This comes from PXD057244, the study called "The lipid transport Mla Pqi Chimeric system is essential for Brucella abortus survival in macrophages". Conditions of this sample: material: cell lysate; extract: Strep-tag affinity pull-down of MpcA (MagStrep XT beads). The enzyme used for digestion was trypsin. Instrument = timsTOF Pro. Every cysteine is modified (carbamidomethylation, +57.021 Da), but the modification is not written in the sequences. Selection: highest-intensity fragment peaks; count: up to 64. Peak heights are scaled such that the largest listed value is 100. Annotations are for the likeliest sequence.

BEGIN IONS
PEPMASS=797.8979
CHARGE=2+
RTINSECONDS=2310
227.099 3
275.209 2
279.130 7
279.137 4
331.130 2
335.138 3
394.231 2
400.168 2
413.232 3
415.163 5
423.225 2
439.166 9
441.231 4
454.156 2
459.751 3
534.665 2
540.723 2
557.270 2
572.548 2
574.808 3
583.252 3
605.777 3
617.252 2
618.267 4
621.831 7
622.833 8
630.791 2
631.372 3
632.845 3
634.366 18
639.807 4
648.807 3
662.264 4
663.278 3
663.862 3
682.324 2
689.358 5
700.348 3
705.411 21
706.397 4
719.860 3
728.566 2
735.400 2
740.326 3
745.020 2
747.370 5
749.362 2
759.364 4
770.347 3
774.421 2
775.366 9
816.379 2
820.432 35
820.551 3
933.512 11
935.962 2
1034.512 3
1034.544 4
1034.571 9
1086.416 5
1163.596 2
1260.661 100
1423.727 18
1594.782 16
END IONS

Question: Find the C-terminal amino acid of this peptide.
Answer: R, arginine.

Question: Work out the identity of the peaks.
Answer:
mz,ion
634.366,y6
705.411,y7 +A
820.432,y8 +N[Deamidated]
933.512,y9 +L
1034.571,y10 +T
1163.596,y11 +E
1260.661,y12 +P
1423.727,y13 +Y
335.138,b3 +GNY
775.366,b7
621.831,y12-H2O²⁺
415.163,b4-NH3
747.370,a7
1594.782,parent

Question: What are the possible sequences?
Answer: GNYPETLN[Deamidated]AGIAAFR
Posterior probability: 98%

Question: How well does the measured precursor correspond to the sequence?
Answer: The m/z should be 797.8966 in theory, so the error is +1.6 ppm.

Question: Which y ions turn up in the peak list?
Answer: y6, y7, y8, y9, y10, y11, y12 and y13.